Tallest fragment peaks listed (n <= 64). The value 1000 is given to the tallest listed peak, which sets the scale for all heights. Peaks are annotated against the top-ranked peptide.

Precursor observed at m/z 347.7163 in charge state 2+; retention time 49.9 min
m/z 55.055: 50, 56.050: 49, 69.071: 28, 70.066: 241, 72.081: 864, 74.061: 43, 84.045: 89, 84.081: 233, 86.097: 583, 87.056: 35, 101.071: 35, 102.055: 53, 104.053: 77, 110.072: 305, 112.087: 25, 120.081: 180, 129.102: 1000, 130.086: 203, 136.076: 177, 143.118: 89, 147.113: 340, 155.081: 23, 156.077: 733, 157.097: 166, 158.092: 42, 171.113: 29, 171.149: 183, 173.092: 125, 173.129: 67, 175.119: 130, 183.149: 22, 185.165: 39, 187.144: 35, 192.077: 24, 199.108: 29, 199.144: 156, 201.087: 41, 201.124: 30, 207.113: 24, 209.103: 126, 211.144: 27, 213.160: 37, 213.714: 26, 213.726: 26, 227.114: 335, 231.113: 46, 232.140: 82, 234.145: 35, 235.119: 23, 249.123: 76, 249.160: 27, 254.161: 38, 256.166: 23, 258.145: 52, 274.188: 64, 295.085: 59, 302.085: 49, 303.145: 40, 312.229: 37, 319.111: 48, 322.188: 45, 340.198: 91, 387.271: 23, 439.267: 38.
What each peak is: a2 (129.10), immonium V (72.08), y1 (156.08), immonium L/I (86.10), y2 (227.11), immonium H (110.07), int. VV-CO (171.15), b2 (157.10), int. VV (199.14), y2-H2O (209.10), y3 (340.20), y3-H2O (322.19), int. VI-CO (185.17), y4 (439.27), int. VI (213.16), int. VVI (312.23), b3 (256.17)
Suggested sequence: GVVVIAH
Confidence in the match: probable
Modified residues: none; Molecular formula: C32H55N9O8; Monoisotopic mass: 693.4174 Da; Explained intensity: 59%; Bond coverage: 5 of 6; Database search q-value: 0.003; Residues the ladder does not order: G1-V2

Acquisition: The sample comes from Staphylococcus aureus. The proteins underwent trypsin digestion. Instrument: Q Exactive HF.